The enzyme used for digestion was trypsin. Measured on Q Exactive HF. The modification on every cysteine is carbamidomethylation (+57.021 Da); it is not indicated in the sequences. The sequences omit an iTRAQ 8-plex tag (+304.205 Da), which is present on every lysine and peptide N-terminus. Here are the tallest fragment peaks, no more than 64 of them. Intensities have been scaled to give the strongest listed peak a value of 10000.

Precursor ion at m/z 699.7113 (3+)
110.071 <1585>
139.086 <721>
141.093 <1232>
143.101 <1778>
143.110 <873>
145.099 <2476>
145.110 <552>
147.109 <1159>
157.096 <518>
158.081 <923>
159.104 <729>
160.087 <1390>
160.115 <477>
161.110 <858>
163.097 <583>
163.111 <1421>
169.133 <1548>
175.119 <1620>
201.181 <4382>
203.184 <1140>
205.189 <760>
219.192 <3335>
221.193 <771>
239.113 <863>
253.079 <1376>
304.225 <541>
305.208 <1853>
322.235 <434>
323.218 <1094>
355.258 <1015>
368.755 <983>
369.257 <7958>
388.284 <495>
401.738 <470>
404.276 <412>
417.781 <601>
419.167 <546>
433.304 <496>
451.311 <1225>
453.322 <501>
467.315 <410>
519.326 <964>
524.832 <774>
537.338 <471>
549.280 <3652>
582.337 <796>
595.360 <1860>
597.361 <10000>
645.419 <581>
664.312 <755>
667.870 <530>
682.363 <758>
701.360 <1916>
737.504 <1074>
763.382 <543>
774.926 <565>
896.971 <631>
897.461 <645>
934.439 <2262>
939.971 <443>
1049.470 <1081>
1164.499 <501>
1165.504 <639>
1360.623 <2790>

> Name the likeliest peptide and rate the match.
1) KPVDN(deam)GNVDICTR, probability 0.99

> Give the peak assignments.
175.119 y1 | 369.257 b1 2+ | 417.781 b2 2+ | 419.167 y3-NH3 | 467.315 b3 2+ | 524.832 b4 2+ | 549.280 y4 | 582.337 b5 2+ | 664.312 y5 | 667.870 b7 2+ | 737.504 b1 | 763.382 y6 | 774.926 b9 2+ | 934.439 y8 | 1049.470 y9 | 1164.499 y10 | 1165.504 y10 iso1 | 1360.623 y12

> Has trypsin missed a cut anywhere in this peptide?
There are none.